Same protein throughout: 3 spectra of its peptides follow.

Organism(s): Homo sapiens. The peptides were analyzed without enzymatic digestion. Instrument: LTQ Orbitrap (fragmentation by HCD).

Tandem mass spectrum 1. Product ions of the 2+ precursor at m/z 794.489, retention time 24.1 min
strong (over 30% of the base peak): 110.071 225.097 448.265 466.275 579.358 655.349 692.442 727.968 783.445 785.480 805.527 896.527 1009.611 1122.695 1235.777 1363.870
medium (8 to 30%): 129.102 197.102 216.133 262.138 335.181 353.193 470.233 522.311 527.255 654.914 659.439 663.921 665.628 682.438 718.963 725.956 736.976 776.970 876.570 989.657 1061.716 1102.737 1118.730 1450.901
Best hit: HSKIIIIKKGHAKD
Estimated probability: 0.99
Next best: none in contention
Peak annotations:
- b2+, 225.097
- precursor-H2O++, 785.480
- y10+, 1122.695
- y9+, 1009.611
- imm. H, 110.071
- y11+, 1235.777
- b13++, 727.968
- y12+, 1363.870
- b4+, 466.275
- y8+, 896.527
- b5+, 579.358
- y7+, 783.445
- b4-H2O+, 448.265
- y6+, 655.349
- b7+, 805.527
- b6+, 692.442
- b12++, 663.921
- y13++, 725.956
- b3-H2O+, 335.181
- y13+, 1450.901
- b3+, 353.193
- a2+, 197.102
- b13-H2O++, 718.963
- y5+, 527.255
- y12++, 682.438
- y4+, 470.233
- y2+, 262.138
- internal SK, 216.133
- b10+, 1118.730
- b9+, 1061.716
- b12-H2O++, 654.914

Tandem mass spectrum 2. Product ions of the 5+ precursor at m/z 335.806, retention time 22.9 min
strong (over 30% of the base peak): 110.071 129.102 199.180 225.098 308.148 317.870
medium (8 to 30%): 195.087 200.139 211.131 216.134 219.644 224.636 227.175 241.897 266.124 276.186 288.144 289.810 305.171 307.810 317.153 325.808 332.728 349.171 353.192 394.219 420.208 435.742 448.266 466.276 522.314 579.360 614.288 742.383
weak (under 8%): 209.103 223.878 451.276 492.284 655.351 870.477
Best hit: HSKIIIIKKGHAKDS
Estimated probability: 0.99
Next best: none in contention
Peak annotations:
- imm. H, 110.071
- b2+, 225.098
- b3+, 353.192
- y7+, 742.383
- b4-H2O+, 448.266
- internal KGHA, 394.219
- internal GHA, 266.124
- b5+, 579.360
- y6+, 614.288
- b4+, 466.276
- b4-H2O++, 224.636
- y3+, 349.171
- y8++, 435.742
- y4+, 420.208
- y9++, 492.284
- y8+, 870.477
- internal KKGH, 451.276

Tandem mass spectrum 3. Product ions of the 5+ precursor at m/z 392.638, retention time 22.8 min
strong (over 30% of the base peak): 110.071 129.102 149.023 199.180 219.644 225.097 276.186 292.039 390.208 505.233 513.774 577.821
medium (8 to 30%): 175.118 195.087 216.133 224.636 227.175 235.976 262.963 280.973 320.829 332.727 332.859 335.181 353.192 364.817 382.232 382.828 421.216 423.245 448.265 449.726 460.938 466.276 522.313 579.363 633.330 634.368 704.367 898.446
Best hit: HSKIIIIKKGHAKDSQR
Estimated probability: 0.99
Next best: none in contention
Peak annotations:
- y10++, 577.821
- imm. H, 110.071
- y9++, 513.774
- internal II-CO, 199.180
- y3+, 390.208
- b2+, 225.097
- y4+, 505.233
- y6+, 704.367
- y11++, 634.368
- y8+, 898.446
- b3+, 353.192
- y8++, 449.726
- y5+, 633.330
- b4-H2O+, 448.265
- b3-H2O+, 335.181
- b4+, 466.276
- internal GH, 195.087
- y7++, 421.216
- b4-H2O++, 224.636
- internal II, 227.175
- y1+, 175.118
- y11+++, 423.245
- y12+++, 460.938
- b5+, 579.363
- internal SK, 216.133

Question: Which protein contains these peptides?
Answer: Insulin-like growth factor-binding protein 3 (IGFBP3, P17936).

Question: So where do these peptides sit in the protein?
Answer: HSKIIIIKKGHAKD (169-182), HSKIIIIKKGHAKDS (169-183), HSKIIIIKKGHAKDSQR (169-185).

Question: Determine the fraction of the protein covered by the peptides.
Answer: 17 of 291 residues covered (6%).